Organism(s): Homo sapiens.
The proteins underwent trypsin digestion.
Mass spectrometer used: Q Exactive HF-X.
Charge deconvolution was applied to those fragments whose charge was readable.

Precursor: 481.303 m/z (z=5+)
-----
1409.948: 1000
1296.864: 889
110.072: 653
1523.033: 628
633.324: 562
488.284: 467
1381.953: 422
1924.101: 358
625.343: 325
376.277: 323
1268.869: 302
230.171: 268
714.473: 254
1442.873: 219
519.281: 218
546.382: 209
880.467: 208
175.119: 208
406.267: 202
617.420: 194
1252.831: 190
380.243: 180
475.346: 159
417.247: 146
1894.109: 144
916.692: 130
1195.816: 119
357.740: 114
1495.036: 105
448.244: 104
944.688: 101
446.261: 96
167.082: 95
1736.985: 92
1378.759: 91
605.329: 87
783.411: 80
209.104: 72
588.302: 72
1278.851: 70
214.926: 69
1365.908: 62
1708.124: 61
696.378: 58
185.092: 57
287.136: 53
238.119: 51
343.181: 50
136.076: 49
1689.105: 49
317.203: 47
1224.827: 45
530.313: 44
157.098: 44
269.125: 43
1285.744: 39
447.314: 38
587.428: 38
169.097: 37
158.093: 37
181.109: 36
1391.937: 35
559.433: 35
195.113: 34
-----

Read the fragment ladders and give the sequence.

The precursor ion (m/z 481.303, charge 5+) has a neutral mass of 2401.479 Da.

y-ion series, C-terminus onward, starting at 19.018 (water plus a proton):
y1 175.119: +156.101 = R
y3 417.247: +242.128 = a gap that may be E + L/I (this step gives no order)
y4 488.284: +71.037 = A
y5 625.343: +137.059 = H
y6 696.378: +71.035 = A
y7 783.411: +87.033 = S
y8 880.467: +97.056 = P
Spacing between the final y ion and MH+: 1522.02 = an unread stretch

We read the b series from the N-terminus, starting from a proton (1.007):
b1 587.428: +586.421 = K(+229.16) with the terminal +229.16
b2 944.688: +357.260 = K(+229.16)
b 1195.816: +251.128 = an unread stretch
b 1296.864: +101.048 = T
b 1409.948: +113.084 = L/I
b 1523.033: +113.085 = L/I

What the steps support is [TMT6plex]-K[TMT6plex]K[TMT6plex]{251.128}TLLPSAHA{242.128}R; they leave the rest open. Mass does not tell L from I, so L stands for either.

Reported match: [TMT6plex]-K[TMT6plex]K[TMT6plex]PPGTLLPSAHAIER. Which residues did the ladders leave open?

PPG weighs 251.127, for the gap of 251.128.
IE weighs 242.127, for the gap of 242.128.
Its calculated mass is 2401.478 Da, and the precursor gives 2401.479.

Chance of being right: 99%
Annotated peaks:
| m/z | ion |
|---|---|
| 110.07 | immonium H |
| 157.10 | int PS-CO |
| 158.09 | y1-NH3 |
| 167.08 | int PS-H2O |
| 175.12 | y1 |
| 181.11 | int AH-CO |
| 185.09 | int PS |
| 195.11 | int PP |
| 209.10 | int AH |
| 230.17 | intact tag |
| 287.14 | y2-NH3 |
| 417.25 | y3 |
| 488.28 | y4 |
| 559.43 | a1 |
| 587.43 | b1 |
| 625.34 | y5 |
| 696.38 | y6 |
| 783.41 | y7 |
| 880.47 | y8 |
| 916.69 | a2 |
| 944.69 | b2 |
| 1195.82 | b5 |
| 1268.87 | a6 |
| 1278.85 | b6-H2O |
| 1296.86 | b6 |
| 1381.95 | a7 |
| 1391.94 | b7-H2O |
| 1409.95 | b7 |
| 1495.04 | a8 |
| 1523.03 | b8 |
| 1689.11 | b10-H2O |